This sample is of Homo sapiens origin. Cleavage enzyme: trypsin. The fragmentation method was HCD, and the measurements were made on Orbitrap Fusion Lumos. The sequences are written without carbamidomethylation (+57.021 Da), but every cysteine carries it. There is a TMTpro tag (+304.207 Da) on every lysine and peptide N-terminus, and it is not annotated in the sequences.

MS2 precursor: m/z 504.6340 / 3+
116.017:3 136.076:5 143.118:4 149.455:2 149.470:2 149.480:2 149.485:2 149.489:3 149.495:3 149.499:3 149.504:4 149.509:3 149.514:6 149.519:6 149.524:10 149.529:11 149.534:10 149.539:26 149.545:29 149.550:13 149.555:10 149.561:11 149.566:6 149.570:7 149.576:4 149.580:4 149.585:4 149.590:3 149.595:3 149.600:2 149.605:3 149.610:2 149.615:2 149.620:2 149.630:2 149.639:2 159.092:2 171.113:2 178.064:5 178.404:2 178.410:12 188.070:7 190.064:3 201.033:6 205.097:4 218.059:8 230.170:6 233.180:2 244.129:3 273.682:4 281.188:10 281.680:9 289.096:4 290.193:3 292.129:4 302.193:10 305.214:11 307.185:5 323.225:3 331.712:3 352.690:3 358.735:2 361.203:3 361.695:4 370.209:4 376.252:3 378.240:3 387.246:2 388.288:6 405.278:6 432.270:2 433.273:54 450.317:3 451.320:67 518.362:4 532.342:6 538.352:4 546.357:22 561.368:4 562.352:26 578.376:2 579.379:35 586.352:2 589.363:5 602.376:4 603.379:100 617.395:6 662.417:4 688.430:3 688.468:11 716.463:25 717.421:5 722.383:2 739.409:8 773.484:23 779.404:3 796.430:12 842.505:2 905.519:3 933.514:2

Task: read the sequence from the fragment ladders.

The precursor sits at m/z 504.6340 with charge 3+, so the neutral mass is 1510.880 Da.

y ladder, starting at 19.018 for water plus a proton, read from the C-terminus:
y1 451.320: +432.302 = K(+304.21)
y2 579.379: +128.059 = Q
y3 739.409: +160.030 = C(+57.02)
y4 796.430: +57.021 = G
Between the last y ion and the whole peptide (MH+): 715.46 = a gap, not read here

b ions, from the N-terminus, starting at a proton (1.007):
b1 433.273: +432.266 = Q with the terminal +304.21
b2 546.357: +113.084 = L/I
b3 603.379: +57.022 = G
b4 716.463: +113.084 = L/I
b5 773.484: +57.021 = G
b6 933.514: +160.030 = C(+57.02)
Step from the final b ion to the whole peptide (MH+ - H2O): 560.36 = maybe K(+304.21) + Q; order not shown

So the match is QLGLGCQK, and its mass works out to 1510.879 Da. These steps cannot tell L from I.

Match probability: 0.99
Assigned peaks: y1 = 451.320 | y2 = 579.379 | y2^2 = 290.193 | y3 = 739.409 | y3^2 = 370.209 | y4 = 796.430 | b1 = 433.273 | b2 = 546.357 | b3 = 603.379 | b4 = 716.463 | b5 = 773.484 | b6 = 933.514 | y2-H2O = 561.368 | y2-NH3 = 562.352 | y2-NH3^2 = 281.680 | y3-NH3 = 722.383 | y3-NH3^2 = 361.695 | y4-NH3 = 779.404 | b3-NH3 = 586.352 | a1 = 405.278 | a2 = 518.362 | a4 = 688.468 | a6 = 905.519 | internal LG-CO = 143.118 | internal LG = 171.113 | internal GC-CO = 190.064 | internal GC = 218.059 | internal CQ = 289.096 | tag ion = 305.214